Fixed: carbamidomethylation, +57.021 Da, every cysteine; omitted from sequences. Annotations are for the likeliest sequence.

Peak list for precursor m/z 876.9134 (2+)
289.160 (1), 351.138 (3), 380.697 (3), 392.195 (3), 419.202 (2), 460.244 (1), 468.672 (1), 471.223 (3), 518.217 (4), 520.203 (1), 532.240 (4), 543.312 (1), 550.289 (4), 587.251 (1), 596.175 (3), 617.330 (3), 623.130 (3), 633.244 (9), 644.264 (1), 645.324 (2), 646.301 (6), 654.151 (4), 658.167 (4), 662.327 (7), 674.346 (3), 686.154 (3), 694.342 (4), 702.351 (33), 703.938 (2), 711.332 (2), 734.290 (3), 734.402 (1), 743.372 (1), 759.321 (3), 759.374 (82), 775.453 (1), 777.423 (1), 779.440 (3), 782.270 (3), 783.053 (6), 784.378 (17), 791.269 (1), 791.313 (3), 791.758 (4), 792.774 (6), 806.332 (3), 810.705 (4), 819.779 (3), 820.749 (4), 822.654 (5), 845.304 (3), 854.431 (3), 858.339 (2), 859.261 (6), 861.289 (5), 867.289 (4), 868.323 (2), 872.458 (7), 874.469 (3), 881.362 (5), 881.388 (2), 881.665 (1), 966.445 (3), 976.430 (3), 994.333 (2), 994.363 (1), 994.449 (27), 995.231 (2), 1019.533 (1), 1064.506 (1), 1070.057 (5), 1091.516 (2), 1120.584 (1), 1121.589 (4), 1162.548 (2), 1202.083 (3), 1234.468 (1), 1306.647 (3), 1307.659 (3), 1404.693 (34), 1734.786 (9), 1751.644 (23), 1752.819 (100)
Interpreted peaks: 289.160 y2, 662.327 y5, 759.374 y6, 872.458 y7, 1019.533 y8, 1120.584 y9, 1306.647 y11, 702.351 y12^2, 518.217 b5, 633.244 b6, 734.290 b7, 881.362 b8, 994.449 b9, 1091.516 b10, 645.324 y11-17^2, 976.430 b9-18, 1752.819 precursor, 471.223 internal PPFE, 532.240 internal PADTF, 1307.659 y11 isotope
Match: GEYPADTFLPPFENR - 99%
Chemical formula: C81H113N19O25 | Calculated monoisotopic mass: 1751.8155 Da | Observed mass: 1751.812 Da

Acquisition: This one is from Akkermansia muciniphila ATCC BAA-835. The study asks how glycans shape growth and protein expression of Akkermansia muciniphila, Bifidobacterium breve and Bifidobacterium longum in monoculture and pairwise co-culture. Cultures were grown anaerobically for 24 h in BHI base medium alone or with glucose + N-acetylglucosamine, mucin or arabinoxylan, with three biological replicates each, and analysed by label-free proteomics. Protease: trypsin. Run on timsTOF Pro.